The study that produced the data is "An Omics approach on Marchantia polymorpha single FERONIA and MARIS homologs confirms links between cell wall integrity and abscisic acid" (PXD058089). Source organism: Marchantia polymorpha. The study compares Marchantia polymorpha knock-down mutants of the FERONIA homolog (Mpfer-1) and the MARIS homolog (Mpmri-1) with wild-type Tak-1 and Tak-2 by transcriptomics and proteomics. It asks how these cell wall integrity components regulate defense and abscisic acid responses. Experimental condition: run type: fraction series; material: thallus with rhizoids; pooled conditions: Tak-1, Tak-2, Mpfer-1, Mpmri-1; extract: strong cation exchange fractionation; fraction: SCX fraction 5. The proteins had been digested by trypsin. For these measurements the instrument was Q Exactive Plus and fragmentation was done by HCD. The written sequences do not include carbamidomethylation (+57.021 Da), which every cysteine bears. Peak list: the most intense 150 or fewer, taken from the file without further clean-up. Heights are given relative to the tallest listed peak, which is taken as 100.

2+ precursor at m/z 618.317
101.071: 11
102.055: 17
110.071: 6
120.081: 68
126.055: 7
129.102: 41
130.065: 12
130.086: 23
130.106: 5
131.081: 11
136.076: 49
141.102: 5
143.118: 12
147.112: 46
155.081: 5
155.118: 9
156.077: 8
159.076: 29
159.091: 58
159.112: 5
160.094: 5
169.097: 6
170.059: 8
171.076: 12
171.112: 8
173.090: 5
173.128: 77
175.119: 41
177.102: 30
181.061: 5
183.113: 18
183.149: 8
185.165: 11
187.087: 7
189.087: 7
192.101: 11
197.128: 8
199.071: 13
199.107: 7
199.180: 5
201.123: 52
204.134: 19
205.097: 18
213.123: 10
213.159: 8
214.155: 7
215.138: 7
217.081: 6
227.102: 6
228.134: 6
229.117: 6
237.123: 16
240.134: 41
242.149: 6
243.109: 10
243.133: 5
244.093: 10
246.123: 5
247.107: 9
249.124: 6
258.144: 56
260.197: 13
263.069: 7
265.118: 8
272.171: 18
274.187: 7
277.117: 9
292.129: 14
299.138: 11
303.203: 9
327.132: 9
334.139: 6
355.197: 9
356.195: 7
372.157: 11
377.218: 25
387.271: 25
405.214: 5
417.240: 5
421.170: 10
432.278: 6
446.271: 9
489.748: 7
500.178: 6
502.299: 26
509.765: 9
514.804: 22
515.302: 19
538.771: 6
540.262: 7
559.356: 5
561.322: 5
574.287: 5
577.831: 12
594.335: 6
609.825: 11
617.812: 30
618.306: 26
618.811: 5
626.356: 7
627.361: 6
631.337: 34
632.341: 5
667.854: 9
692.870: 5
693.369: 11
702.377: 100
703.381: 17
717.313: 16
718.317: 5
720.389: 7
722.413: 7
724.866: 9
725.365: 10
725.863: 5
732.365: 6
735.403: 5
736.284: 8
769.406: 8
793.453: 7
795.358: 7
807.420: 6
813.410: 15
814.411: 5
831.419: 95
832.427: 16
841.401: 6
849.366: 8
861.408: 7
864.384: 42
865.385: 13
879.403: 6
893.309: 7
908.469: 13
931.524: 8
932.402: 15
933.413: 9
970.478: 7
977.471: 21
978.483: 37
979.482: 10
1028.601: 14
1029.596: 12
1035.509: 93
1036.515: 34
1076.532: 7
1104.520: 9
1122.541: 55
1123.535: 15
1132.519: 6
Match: LSGFEAEDIVR
Reliability: confident
Mods: none
Formula: C54H86N14O19
Protein: AAA+ ATPase domain-containing protein (AXG93_2016s1270, A0A176VWR6)
Explained peaks:
175.119: y(1)
274.187: y(2)
387.271: y(3)
502.299: y(4)
631.337: y(5)
702.377: y(6)
831.419: y(7)
978.483: y(8)
489.748: y(8)(2+)
1035.509: y(9)
1122.541: y(10)
201.123: b(2)
258.144: b(3)
405.214: b(4)
849.366: b(8)
813.410: y(7)-H2O
1104.520: y(10)-H2O
183.113: b(2)-H2O
240.134: b(3)-H2O
173.128: a(2)
377.218: a(4)
177.102: int. GF-CO
185.165: int. IV-CO
205.097: int. GF
213.159: int. IV
229.117: int. DI
249.124: int. FE-CO
277.117: int. FE
292.129: int. SGF
334.139: int. GFE
421.170: int. SGFE
102.055: Imm-E
120.081: Imm-F
632.341: y(5)+i
703.381: y(6)+i
814.411: y(7)-H2O+i
832.427: y(7)+i
979.482: y(8)+i
1036.515: y(9)+i
1123.535: y(10)+i